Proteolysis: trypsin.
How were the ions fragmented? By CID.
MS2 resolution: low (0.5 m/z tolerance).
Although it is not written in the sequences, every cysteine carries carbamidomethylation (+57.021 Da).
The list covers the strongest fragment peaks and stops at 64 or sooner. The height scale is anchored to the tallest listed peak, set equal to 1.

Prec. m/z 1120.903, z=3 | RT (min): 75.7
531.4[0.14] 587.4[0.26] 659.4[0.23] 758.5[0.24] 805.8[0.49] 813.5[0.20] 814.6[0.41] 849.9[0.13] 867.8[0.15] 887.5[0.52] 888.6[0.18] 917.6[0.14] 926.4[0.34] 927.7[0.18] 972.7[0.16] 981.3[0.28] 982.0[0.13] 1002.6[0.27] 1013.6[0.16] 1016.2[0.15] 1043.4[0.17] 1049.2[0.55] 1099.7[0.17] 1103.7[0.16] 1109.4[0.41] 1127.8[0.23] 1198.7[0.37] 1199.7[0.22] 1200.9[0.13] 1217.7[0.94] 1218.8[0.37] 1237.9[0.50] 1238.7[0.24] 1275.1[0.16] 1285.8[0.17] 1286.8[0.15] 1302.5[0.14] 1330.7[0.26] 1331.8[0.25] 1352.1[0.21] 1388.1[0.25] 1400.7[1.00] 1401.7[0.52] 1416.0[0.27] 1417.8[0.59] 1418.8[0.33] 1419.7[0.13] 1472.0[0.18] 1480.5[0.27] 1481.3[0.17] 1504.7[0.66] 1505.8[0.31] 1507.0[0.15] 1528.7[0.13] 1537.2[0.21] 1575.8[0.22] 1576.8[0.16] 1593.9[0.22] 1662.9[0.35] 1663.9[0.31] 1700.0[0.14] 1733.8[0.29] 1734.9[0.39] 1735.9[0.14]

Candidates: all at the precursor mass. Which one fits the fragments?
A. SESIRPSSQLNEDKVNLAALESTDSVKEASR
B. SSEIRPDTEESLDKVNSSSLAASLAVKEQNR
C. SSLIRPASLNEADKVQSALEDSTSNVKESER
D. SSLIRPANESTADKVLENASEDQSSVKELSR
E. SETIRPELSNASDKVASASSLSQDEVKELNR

E, which is SETIRPELSNASDKVASASSLSQDEVKELNR. How many b and y ions does each candidate match? 5 for A, 5 for B, 6 for C, 3 for D and 36 for E.

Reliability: almost certain, 99%
Interpreted peaks: 1400.7 b13, 1217.7 y10, 1504.7 y13, 1417.8 y12, 1049.2 y29(3+), 887.5 y7, 1401.7 b13 13C, 1237.9 b24(2+), 814.6 b15(2+), 1734.9 y16 13C, 1218.8 y10 13C, 1198.7 b11, 1662.9 y15, 926.4 b8, 1418.8 y12 13C, 1663.9 y15 13C, 1505.8 y13 13C, 1733.8 y16, 981.3 y18(2+), 1416.0 b27(2+), 1002.6 y8, 1480.5 b28(2+), 1330.7 y11, 587.4 b5, 1388.1 y26(2+), 1331.8 y11 13C, 758.5 y6, 659.4 y5, 1127.8 b10, 1199.7 b11 13C, 1593.9 b30(2+), 1575.8 y14, 1352.1 b26(2+), 1537.2 b29(2+), 813.5 b7, 888.6 y7 13C, 1285.8 b12, 1576.8 y14 13C, 972.7 b19(2+), 1275.1 y24(2+), 1013.6 b9, 867.8 y16(2+), 1016.2 b20(2+), 1286.8 b12 13C, 1302.5 b25(2+), 531.4 y4, 1528.7 b14, 849.9 b16(2+)